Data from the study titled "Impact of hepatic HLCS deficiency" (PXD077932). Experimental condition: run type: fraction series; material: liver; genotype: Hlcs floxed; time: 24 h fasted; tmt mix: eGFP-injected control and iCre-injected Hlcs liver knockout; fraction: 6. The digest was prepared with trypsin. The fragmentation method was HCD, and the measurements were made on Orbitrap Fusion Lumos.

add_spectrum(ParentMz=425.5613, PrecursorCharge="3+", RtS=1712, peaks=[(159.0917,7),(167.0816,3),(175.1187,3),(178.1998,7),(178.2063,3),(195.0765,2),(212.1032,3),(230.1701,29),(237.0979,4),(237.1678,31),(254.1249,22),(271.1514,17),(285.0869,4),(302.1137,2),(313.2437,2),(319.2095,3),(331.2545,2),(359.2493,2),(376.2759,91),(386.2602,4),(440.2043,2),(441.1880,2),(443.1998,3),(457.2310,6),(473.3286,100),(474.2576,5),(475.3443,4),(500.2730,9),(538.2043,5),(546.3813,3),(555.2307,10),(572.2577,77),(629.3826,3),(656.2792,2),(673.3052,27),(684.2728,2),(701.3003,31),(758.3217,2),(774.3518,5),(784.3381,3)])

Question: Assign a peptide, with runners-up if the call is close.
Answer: NRWDETPK[+229.1629]
Est. probability: 0.99

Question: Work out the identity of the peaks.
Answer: 159.0917 = imm W | 230.1701 = whole tag | 237.1678 = y2++ | 254.1249 = b2-NH3 | 271.1514 = b2 | 302.1137 = internal WD | 359.2493 = y1-NH3 | 376.2759 = y1 | 440.2043 = b3-NH3 | 457.2310 = b3 | 473.3286 = y2 | 555.2307 = b4-NH3 | 572.2577 = b4 | 673.3052 = a5 | 684.2728 = b5-NH3 | 701.3003 = b5 | 784.3381 = b6-H2O

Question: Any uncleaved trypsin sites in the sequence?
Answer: Yes, 1: after R2.

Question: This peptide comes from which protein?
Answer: Splicing factor 3B subunit 1 (Sf3b1, Q99NB9), residues 291 to 298.

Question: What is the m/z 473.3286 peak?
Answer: Ion y2 is the peak at m/z 473.3286: the last 2 residues (PK), charge 1+.